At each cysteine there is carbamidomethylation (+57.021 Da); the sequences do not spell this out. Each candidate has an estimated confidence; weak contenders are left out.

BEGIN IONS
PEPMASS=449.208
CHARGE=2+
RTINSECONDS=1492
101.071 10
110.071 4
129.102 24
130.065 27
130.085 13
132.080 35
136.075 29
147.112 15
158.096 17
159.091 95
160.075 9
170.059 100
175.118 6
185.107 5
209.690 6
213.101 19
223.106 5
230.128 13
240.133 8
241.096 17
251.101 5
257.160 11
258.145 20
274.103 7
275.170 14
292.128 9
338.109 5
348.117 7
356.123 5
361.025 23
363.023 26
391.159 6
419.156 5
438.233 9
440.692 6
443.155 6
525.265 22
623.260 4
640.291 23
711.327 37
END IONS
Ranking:
* WADSYQK (near certain, 99%)
PTMs: none; Chemical formula: C41H56N10O13; Calculated monoisotopic mass: 896.4028 Da; Intensity explained: 53%; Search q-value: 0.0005; Residues the ladder does not order: none
Peak assignments: 159.091 Imm-W | 711.327 y6 | 136.075 Imm-Y | 129.102 y1-H2O | 640.291 y5 | 525.265 y4 | 258.145 y2-NH3 | 147.112 y1 | 275.170 y2 | 130.085 y1-NH3 | 230.128 a2 | 257.160 y2-H2O | 101.071 Imm-Q | 438.233 y3 | 292.128 int YQ | 274.103 int ADS | 440.692 prec-NH3(2+) | 223.106 int SY-CO | 251.101 int SY | 623.260 y5-NH3

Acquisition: The protein sample was treated with trypsin for digestion. Instrument used: Q Exactive HF-X.